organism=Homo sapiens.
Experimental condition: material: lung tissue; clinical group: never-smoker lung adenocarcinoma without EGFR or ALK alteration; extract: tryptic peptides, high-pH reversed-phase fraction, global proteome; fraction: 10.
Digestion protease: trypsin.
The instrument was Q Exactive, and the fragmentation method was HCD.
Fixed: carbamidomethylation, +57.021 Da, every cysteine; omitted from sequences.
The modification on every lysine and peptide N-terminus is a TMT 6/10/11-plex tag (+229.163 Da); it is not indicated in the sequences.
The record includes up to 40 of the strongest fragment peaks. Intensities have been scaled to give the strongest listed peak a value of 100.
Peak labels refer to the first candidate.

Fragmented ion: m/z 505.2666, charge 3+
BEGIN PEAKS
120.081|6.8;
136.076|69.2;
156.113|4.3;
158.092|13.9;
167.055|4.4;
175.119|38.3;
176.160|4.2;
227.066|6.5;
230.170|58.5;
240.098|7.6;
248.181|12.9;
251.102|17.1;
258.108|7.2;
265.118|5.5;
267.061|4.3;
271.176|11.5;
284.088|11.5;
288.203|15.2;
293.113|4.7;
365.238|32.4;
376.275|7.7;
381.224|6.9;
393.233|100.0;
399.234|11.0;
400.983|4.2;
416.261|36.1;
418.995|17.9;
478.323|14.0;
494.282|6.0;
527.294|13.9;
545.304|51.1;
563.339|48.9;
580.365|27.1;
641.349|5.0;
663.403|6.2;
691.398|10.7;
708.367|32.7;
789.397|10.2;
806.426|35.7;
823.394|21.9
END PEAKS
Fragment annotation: y1 (175.119) | y2 (288.203) | y3 (416.261) | y4 (545.304) | y5 (708.367) | y6 (823.394) | b1 (393.233) | b3 (563.339) | b4 (691.398) | b5 (806.426) | y1-NH3 (158.092) | y2-NH3 (271.176) | y3-NH3 (399.234) | y4-H2O (527.294) | b5-NH3 (789.397) | a1 (365.238) | a2 (478.323) | a4 (663.403) | internal EQ-H2O (240.098) | internal EQ (258.108) | internal YE-CO (265.118) | internal YE (293.113) | imm Y (136.076) | whole tag (230.170)
Interpretation: YLGQDYEQLR - 0.99
Mods: only the fixed ones
Monoisotopic mass: 1512.7775 Da
Error: +0.3 ppm
Explained intensity: 82%
Backbone bonds with an ion: 8 of 9
Taxon: Homo sapiens
Order taken from the database: L2-G3